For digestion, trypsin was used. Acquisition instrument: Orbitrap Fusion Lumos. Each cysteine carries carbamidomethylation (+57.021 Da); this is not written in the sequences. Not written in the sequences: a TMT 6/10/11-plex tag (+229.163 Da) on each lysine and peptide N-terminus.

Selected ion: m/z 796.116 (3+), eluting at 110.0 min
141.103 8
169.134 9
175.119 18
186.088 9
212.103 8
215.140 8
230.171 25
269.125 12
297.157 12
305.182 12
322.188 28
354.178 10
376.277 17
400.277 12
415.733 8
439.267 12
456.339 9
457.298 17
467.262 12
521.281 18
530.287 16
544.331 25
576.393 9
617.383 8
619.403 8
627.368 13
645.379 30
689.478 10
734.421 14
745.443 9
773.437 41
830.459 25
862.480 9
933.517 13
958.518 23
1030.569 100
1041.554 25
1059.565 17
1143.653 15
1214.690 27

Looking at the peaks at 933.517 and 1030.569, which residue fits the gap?
Difference 97.052, in line with proline (P) (residue mass 97.053).

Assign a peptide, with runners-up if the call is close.
GLGSTQGQTIALPAQGLIEFR [0.99]

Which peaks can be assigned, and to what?
* 175.119 = y1
* 186.088 = int QG
* 215.140 = int TI
* 230.171 = cleaved tag
* 297.157 = int PAQ
* 322.188 = y2
* 354.178 = int PAQG
* 400.277 = b2
* 457.298 = b3
* 467.262 = y8^2
* 544.331 = b4
* 617.383 = a5
* 627.368 = b5-18
* 645.379 = b5
* 734.421 = y6
* 745.443 = a6
* 773.437 = b6
* 830.459 = b7
* 862.480 = y7
* 933.517 = y8
* 958.518 = b8
* 1030.569 = y9
* 1041.554 = b9-18
* 1059.565 = b9
* 1143.653 = y10
* 1214.690 = y11

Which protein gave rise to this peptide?
Transcriptional activator protein Pur-alpha (Pura, P42669), residues 178 to 198.

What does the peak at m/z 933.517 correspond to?
m/z 933.517: y8, the last 8 residues (AQGLIEFR), charge 1+.

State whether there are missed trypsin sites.
No missed cleavages.